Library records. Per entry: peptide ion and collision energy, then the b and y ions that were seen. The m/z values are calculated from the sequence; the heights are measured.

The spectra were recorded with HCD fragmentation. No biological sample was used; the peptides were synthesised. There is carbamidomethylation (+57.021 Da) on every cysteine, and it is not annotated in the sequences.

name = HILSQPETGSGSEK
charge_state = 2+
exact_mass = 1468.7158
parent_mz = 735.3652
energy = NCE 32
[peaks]
147.11; 6% y_1
251.15; 97% b_2
276.16; 2% y_2
363.19; 3% y_3
364.23; 18% b_3
420.21; 5% y_4
446.21; 3% y_9²⁺
451.27; 6% b_4
507.24; 5% y_5
564.26; 13% y_6
579.32; 17% b_5
665.31; 17% y_7
794.35; 3% y_8
805.42; 3% b_7
891.41; 92% y_9
1019.46; 5% y_10
1106.50; 35% y_11
1219.58; 100% y_12
1323.62; 2% b_13
1332.66; 15% y_13
//

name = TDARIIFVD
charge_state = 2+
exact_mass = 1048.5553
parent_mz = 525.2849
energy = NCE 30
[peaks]
134.04; 13% y_1
217.08; 4% b_2
233.11; 24% y_2
279.16; 1% b_5²⁺
335.70; 6% b_6²⁺
380.18; 3% y_3
409.23; 6% b_7²⁺
444.22; 4% b_4
557.30; 8% b_5
670.39; 40% b_6
817.46; 100% b_7
833.49; 4% y_7
916.53; 12% b_8
948.51; 2% y_8
//

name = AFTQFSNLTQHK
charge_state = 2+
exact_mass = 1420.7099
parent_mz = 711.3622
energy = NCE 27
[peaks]
147.11; 12% y_1
219.11; 45% b_2
284.17; 26% y_2
320.16; 21% b_3
412.23; 8% y_3
448.22; 8% b_4
487.76; 6% y_8²⁺
513.28; 33% y_4
551.79; 18% y_9²⁺
595.29; 12% b_5
602.31; 100% y_10²⁺
626.36; 12% y_5
638.31; 5% b_11²⁺
675.84; 14% y_11²⁺
740.40; 19% y_6
827.44; 85% y_7
909.45; 11% b_8
974.51; 100% y_8
1102.56; 33% y_9
1138.55; 5% b_10
1203.61; 30% y_10
//

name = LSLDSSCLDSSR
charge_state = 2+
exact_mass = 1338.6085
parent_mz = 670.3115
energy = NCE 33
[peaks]
175.12; 12% y_1
201.12; 75% b_2
262.15; 7% y_2
314.21; 1% b_3
349.18; 45% y_3
369.17; 4% y_6²⁺
412.68; 1% y_7²⁺
429.23; 11% b_4
456.20; 2% y_8²⁺
464.21; 30% y_4
516.27; 2% b_5
570.25; 5% y_10²⁺
577.29; 26% y_5
737.32; 36% y_6
824.36; 47% y_7
911.39; 87% y_8
1026.42; 100% y_9
1139.50; 34% y_10
1226.53; 27% y_11
//

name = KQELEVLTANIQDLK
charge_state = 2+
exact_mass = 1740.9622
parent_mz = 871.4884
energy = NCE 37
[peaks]
147.11; 68% y_1
257.16; 51% b_2
260.20; 100% y_2
375.22; 59% y_3
386.20; 40% b_3
499.29; 34% b_4
503.28; 70% y_4
616.37; 45% y_5
628.33; 45% b_5
727.40; 45% b_6
730.41; 51% y_6
801.45; 51% y_7
840.48; 28% b_7
902.49; 70% y_8
941.53; 13% b_8
1012.57; 15% b_9
1015.58; 57% y_9
1114.65; 38% y_10
1126.61; 23% b_10
1243.69; 23% y_11
1356.77; 15% y_12
1482.78; 6% b_13
1485.82; 13% y_13
//